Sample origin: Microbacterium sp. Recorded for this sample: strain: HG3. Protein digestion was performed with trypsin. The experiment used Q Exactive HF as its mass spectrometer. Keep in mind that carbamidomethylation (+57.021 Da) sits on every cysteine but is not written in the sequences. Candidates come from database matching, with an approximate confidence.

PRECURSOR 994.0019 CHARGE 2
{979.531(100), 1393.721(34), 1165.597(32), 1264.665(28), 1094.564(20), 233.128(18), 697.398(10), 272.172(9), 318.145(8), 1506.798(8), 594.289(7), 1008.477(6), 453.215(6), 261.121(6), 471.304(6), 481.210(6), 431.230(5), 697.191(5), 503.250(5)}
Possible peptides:
* YGPYLEVADPANPEAKPR (near certain, 99%)
Precursor error: +2.3 ppm
Explained intensity: 98%
Observed mass: 1985.989 Da
Order taken from the database: Y1-P3, P10-N12, P13-E14, A15-K16, P17-R18
Labelled peaks: 979.531 is y9 | 1393.721 is y13 | 1165.597 is y11 | 1264.665 is y12 | 1094.564 is y10 | 233.128 is internal PY-CO | 697.398 is y6 | 272.172 is y2 | 318.145 is b3 | 1506.798 is y14 | 594.289 is b5 | 1008.477 is b9 | 453.215 is a4 | 261.121 is internal PY | 471.304 is y4 | 481.210 is b4 | 431.230 is internal GPYL | 503.250 is internal PYLE